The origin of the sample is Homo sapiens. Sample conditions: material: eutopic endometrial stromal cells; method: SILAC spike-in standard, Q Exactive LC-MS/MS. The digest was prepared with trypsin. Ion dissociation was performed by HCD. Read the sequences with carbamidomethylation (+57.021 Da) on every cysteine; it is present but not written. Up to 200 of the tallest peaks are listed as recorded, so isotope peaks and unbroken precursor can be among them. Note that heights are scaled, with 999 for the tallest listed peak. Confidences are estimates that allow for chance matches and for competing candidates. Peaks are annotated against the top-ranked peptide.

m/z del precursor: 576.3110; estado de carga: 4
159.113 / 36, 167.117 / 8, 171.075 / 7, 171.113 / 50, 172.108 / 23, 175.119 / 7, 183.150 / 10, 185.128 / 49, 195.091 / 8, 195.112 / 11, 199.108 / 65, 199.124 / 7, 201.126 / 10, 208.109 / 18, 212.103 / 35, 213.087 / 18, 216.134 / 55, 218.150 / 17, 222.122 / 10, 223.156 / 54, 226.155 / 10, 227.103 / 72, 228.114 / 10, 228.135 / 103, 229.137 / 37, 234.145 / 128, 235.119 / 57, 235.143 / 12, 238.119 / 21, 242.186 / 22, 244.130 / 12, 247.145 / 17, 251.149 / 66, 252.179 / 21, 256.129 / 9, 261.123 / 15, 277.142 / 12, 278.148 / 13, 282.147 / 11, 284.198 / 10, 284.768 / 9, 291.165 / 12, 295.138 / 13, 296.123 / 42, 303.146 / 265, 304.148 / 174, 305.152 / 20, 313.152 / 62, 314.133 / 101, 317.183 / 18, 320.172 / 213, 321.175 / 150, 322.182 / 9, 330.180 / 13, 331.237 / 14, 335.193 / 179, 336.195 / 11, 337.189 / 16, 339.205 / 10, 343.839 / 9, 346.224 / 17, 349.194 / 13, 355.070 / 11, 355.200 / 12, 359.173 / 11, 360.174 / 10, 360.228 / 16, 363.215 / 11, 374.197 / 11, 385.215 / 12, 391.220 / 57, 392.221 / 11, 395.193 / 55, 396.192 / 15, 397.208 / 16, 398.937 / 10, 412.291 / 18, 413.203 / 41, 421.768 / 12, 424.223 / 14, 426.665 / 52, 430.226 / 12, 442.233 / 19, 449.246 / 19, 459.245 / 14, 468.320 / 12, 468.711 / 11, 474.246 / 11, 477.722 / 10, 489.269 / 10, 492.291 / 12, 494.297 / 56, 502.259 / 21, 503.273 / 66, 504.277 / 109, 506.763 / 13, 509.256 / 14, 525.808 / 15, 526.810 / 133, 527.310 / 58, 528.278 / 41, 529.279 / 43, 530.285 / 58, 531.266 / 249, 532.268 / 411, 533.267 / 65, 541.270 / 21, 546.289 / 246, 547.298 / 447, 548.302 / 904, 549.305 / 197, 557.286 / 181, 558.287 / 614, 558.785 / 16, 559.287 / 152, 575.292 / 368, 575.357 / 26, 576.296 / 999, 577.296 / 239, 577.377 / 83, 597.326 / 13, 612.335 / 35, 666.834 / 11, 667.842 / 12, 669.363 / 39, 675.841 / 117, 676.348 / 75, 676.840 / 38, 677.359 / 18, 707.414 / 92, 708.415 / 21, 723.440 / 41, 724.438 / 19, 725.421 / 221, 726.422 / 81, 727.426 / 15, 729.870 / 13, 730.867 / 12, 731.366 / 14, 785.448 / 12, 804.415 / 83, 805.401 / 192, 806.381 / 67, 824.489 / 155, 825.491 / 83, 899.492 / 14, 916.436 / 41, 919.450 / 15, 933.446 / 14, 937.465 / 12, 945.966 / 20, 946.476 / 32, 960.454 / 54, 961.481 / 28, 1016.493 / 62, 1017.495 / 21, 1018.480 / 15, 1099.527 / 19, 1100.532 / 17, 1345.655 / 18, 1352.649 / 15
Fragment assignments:
171.113	b(2)+
216.134	y(2)-H2O+
234.145	y(2)+
284.198	b(3)+
317.183	y(3)-H2O+
335.193	y(3)+
336.195	y(3)+ 13C
363.215	b(7)++
412.291	b(4)+
528.278	y(5)-H2O+
546.289	y(5)+
666.834	y(12)-H2O++
675.841	y(12)++
676.348	y(12)++ 13C
707.414	b(7)-H2O+
708.415	b(7)-H2O+ 13C
725.421	b(7)+
726.422	b(7)+ 13C
727.426	b(7)+ 13C2
824.489	b(8)+
825.491	b(8)+ 13C
937.465	y(17)-NH3++
945.966	y(17)++
946.476	y(17)++ 13C
Leading candidate: LGIKPESVQPHRPTTN[+0.9840]PNTSK
Assignment confidence: fairly confident
Not ruled out: none found
Calculated mass: 2301.2077 Da
Precursor error: +3.1 ppm
Backbone bonds with an ion: 9 of 20
Species: Homo sapiens
Stretches of unproven order: L1-G2, P5-S7, P10-N16, P17-N18, S20-K21